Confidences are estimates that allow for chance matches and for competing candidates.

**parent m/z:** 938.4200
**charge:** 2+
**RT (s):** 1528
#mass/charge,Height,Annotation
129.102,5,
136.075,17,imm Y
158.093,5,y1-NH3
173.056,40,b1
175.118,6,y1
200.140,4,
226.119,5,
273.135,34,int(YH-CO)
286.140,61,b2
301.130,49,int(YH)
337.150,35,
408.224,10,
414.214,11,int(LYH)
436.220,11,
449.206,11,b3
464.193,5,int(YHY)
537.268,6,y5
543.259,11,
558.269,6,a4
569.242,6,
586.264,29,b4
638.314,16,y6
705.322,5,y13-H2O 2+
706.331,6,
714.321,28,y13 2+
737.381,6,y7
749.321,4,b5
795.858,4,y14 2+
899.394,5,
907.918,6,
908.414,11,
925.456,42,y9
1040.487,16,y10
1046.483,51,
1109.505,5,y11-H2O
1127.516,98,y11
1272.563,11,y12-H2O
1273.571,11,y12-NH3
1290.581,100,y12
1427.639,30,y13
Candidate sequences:
1. [Carbamyl]-ELYHYSDSTVTSTSSR 0.99
Modifications: carbamylation on the N-terminus
Monoisotopic mass: 1874.8283 Da
Backbone bonds with an ion: 11 of 15
Precursor neutral mass: 1874.825 Da
Residues whose order the peaks leave open: S8-T9, S12-S15

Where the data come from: Source organism: Homo sapiens. Conditions of this sample: material: lung tissue; clinical group: lung squamous cell carcinoma tumor; method: label-free LC-MS/MS, Q Exactive, basic reversed-phase fractionation; fraction: bRPLC fraction 06. The protease here was trypsin. For these spectra the fragmentation method was HCD.